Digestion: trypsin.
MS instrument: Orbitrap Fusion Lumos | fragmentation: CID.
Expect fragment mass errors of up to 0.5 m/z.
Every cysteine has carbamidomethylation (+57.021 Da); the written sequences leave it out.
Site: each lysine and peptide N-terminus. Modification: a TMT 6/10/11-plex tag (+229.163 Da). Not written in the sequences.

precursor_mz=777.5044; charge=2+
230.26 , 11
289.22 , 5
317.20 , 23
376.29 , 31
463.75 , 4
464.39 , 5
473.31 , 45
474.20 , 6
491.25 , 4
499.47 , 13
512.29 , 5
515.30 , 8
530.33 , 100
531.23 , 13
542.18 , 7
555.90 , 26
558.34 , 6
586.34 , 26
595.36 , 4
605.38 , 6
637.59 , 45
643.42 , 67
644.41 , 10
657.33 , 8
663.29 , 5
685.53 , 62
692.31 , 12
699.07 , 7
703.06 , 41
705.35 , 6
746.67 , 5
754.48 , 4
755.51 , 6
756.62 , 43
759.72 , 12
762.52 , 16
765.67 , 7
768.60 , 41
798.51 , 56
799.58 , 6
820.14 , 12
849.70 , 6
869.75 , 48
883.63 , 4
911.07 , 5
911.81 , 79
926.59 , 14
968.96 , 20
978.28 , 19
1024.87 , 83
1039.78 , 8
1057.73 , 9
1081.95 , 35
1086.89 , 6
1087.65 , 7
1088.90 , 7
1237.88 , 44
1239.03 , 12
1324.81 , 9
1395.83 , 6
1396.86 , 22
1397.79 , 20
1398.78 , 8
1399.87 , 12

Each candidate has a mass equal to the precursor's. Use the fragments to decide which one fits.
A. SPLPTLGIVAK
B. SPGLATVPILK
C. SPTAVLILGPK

Final answer: C, SPTAVLILGPK. Matching b and y ions: 3 for A, 7 for B and 17 for C.

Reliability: confident, 99%
Ion assignments:
376.29	y1
473.31	y2
530.33	y3
643.42	y4
756.62	y5
869.75	y6
968.96	y7
1039.78	y8
1237.88	y10
317.20	b1
515.30	b3
586.34	b4
685.53	b5
798.51	b6
911.81	b7
1024.87	b8
1081.95	b9
289.22	a1
558.34	a4
883.63	a7
768.60	prec-H2O^2
474.20	y2 13C
531.23	y3 13C
644.41	y4 13C
799.58	b6 13C
1239.03	y10 13C